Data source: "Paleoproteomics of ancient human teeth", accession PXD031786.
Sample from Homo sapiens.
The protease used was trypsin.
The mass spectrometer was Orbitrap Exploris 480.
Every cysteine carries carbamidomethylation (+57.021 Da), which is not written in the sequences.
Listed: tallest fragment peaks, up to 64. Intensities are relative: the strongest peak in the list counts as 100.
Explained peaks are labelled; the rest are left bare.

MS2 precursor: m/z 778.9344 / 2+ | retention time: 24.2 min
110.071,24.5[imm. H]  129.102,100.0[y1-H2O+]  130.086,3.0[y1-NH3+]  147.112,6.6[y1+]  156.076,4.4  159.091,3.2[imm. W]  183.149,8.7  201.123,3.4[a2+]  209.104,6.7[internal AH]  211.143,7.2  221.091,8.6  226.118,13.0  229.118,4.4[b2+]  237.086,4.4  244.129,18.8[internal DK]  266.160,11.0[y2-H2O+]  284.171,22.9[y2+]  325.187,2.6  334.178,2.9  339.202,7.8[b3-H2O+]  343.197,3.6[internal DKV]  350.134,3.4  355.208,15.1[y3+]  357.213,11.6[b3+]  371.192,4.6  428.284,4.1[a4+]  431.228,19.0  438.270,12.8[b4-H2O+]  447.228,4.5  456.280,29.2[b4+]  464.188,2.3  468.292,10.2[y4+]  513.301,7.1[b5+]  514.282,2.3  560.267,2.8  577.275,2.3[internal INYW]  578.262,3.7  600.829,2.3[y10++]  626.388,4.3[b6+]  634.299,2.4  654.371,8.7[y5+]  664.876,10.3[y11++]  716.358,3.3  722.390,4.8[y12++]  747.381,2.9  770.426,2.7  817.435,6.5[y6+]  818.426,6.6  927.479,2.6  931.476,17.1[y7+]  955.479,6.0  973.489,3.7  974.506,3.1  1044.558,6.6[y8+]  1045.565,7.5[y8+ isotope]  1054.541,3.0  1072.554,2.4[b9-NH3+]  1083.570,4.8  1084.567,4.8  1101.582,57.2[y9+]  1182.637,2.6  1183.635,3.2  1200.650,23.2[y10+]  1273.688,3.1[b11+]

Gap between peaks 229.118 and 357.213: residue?
They sit 128.095 apart, and that matches lysine (K) (residue mass 128.095).

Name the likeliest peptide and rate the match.
1) LDKVGINYWLAHK | almost certain

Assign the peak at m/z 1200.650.
The m/z 1200.650 peak is y10+, meaning the last 10 residues (VGINYWLAHK), charge 1+.

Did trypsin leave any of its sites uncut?
1, on the C-terminal side of K3.

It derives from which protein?
Alpha-lactalbumin (LALBA, P00711, Bos taurus), residues 115 to 127.

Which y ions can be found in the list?
y1, y2, y3, y4, y5, y6, y7, y8, y9, y10, y11 and y12.